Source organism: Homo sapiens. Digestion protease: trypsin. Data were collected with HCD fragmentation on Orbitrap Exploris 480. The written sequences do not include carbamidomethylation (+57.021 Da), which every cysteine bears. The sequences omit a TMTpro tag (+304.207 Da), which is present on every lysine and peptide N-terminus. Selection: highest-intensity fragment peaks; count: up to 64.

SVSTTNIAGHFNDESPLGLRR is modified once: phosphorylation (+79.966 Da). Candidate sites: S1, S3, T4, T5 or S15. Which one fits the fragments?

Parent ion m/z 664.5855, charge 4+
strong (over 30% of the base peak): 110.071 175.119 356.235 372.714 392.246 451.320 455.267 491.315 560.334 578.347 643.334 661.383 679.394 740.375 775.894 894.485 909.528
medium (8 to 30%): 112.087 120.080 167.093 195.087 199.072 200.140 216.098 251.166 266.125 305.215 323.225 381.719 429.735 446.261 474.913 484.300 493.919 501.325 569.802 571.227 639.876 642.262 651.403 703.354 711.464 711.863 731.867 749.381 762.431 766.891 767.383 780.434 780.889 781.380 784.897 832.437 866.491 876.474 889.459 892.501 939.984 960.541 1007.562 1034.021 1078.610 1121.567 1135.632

site: S15 | peptide: SVSTTNIAGHFNDES(ph)PLGLRR. b6 at 894.485, b7 at 1007.562 and b8 at 1078.610 will fit S15 but will not fit T5. The evidence from b4 at 679.394, b6 at 894.485 and b7 at 1007.562 fits S15 and not T4. Localization to S15 is in line with b3 at 578.347, b4 at 679.394 and b6 at 894.485; localization to S3 is not.

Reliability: almost certain, 99%
Ions assigned: y14-H3PO4^2 at 775.89, b6 at 894.49, y13-H3PO4^2 at 740.38, imm H at 110.07, b3 at 578.35, y11-H3PO4^2 at 643.33, b2 at 491.32, y6^2 at 356.24, b4 at 679.39, y1 at 175.12, b4-H2O at 661.38, y8-H3PO4^2 at 455.27, b1 at 392.25, b3-H2O at 560.33, y8-H3PO4 at 909.53, y10-H3PO4^2 at 569.80, b5-H2O at 762.43, y12-H3PO4^2 at 711.86, y15-H3PO4^2 at 832.44, internal GH at 195.09, y4-NH3 at 484.30, y16-H3PO4^2 at 889.46, internal AGH at 266.13, internal TN at 216.10, y6 at 711.46, b7 at 1007.56, b6-H2O at 876.47, internal GH-CO at 167.09, whole tag at 305.22, y19-H3PO4^2 at 1034.02, imm R-NH3 at 112.09, b8 at 1078.61, imm F at 120.08, y4 at 501.33, b9 at 1135.63, y4^2 at 251.17, y17-H3PO4^2 at 939.98, a4 at 651.40, a6 at 866.49